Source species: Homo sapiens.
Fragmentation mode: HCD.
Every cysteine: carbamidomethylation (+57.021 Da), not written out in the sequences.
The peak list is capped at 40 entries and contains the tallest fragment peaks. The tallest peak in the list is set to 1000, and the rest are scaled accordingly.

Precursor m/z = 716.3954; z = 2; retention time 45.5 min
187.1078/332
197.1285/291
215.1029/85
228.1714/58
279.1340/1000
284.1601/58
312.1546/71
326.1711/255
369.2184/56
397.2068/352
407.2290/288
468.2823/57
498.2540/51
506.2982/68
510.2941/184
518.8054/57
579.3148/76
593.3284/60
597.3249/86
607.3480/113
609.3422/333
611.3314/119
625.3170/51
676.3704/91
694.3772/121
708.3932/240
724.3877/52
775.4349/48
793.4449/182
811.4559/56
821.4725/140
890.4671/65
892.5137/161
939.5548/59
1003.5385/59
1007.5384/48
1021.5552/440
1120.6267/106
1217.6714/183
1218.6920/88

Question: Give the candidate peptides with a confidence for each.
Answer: DVPVEALTTVKPY, probability 99%

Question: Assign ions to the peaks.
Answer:
y2+	279.1340
y3+	407.2290
y4+	506.2982
y5+	607.3480
y6+	708.3932
y7+	821.4725
y8+	892.5137
y9+	1021.5552
y10+	1120.6267
y11+	1217.6714
y11++	609.3422
b2+	215.1029
b3+	312.1546
b7+	724.3877
y9-H2O+	1003.5385
b10-H2O+	1007.5384
a2+	187.1078
a3+	284.1601
internal-VP	197.1285
internal-VK	228.1714
internal-PVE	326.1711
internal-PVEA	397.2068
internal-PVEAL	510.2941

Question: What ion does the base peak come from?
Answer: m/z 279.1340 corresponds to y2+, i.e. the last 2 residues (PY), charge 1+.

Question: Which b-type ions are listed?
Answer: b2, b3 and b7.

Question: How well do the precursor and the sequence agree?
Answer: Expected m/z 716.3901; deviation +7.4 ppm.